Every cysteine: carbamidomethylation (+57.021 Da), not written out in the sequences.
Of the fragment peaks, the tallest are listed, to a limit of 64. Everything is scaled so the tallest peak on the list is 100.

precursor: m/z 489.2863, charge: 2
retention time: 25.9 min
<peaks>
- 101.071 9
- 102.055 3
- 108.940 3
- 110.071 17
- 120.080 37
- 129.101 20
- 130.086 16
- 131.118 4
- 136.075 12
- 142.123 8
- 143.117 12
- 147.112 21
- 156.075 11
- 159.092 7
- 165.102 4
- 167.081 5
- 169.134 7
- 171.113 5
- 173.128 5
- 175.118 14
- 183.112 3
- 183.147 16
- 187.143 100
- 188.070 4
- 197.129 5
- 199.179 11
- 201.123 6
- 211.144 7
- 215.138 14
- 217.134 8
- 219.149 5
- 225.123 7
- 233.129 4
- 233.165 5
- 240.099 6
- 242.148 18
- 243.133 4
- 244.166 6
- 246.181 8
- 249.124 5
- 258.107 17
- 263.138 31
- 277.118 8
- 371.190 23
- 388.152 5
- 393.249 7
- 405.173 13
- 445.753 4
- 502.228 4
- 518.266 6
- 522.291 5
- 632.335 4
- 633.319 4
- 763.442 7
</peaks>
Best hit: TIIQEFVK
Confidence: near certain, 98%
Mods: none
Formula: C46H76N10O13
Bonds covered: 5 of 7
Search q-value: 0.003
Residues whose order the peaks leave open: T1-I2, I3-Q4
Interpreted peaks: 101.071 imm(Q), 102.055 imm(E), 120.080 imm(F), 129.101 y1-H2O, 130.086 y1-NH3, 147.112 y1, 187.143 a2, 197.129 b2-H2O, 215.138 b2, 246.181 y2, 371.190 IQE internal, 393.249 y3, 405.173 QEF internal, 522.291 y4, 632.335 y5-H2O, 633.319 y5-NH3, 763.442 y6

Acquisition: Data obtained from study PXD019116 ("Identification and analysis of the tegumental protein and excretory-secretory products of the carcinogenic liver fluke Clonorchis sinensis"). Species in the dataset: Rattus norvegicus and Clonorchis sinensis. Sample conditions: time: adult stage. Proteolysis: trypsin. Recorded on LTQ Orbitrap Elite.